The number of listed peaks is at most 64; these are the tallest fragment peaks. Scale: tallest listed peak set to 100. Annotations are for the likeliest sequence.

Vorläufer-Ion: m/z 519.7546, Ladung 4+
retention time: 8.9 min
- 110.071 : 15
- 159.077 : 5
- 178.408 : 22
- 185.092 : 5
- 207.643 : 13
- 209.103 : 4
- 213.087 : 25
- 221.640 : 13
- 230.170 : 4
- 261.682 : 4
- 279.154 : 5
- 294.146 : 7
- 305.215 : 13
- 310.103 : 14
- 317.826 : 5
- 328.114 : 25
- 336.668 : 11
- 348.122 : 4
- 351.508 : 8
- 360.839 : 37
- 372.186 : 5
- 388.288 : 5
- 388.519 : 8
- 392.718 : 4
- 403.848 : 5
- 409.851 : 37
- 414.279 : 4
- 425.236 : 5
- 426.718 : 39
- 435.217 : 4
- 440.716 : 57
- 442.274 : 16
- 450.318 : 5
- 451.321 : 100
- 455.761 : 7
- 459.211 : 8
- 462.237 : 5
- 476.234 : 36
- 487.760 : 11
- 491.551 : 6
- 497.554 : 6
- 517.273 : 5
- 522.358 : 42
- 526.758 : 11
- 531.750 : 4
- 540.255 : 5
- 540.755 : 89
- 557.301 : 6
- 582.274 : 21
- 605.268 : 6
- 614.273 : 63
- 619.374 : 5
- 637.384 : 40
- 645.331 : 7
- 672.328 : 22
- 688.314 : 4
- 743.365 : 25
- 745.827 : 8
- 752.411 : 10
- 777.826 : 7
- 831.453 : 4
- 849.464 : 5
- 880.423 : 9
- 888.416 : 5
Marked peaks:
451.321 → y1 +K[TMTpro]
522.358 → y2 +A
261.682 → y2^2
637.384 → y3 +D
752.411 → y4 +D
849.464 → y5 +P
425.236 → y5^2
442.274 → b1 +[TMTpro]-H
221.640 → b1^2
557.301 → b2 +D
279.154 → b2^2
672.328 → b3 +D
336.668 → b3^2
743.365 → b4 +A
372.186 → b4^2
880.423 → b5 +H
440.716 → b5^2
294.146 → b5^3
476.234 → b6^2 +A
317.826 → b6^3
540.755 → b7^2 +E
360.839 → b7^3
614.273 → b8^2 +M[Oxidation]
409.851 → b8^3
777.826 → b11^2 +PDD
619.374 → y3-18
831.453 → y5-18
531.750 → b7-18^2
605.268 → b8-18^2
414.279 → a1
185.092 → internal-PD-28
209.103 → internal-AH
213.087 → internal-PD
328.114 → internal-PDD
348.122 → internal-AEM[Oxidation]
110.071 → Imm-H
305.215 → intact tag
ID: [TMTpro]-HDDAHAEM[Oxidation]PDDAK[TMTpro]
Probability correct: 0.99
Formula: C74[13C]14H136N20[15N]4O31S; Protein match: Nucleosome assembly protein 1-like 5 (NAP1L5, Q96NT1); Species: Homo sapiens; Neutral mass: 2074.989 Da; Order taken from the database: none

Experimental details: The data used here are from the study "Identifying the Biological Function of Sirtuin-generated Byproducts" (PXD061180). Sample from Homo sapiens. The sample: strain: HCT116; material: cell lysate; extract: soluble fraction after 48-58 °C heat gradient; multiplexed treatments: water control, O-acetyl-ADP-ribose, ADP-ribose, nicotinamide, NAD, AMP (1 mM each). Protease used: trypsin. The fragmentation method was HCD, and the measurements were made on Orbitrap Fusion Lumos.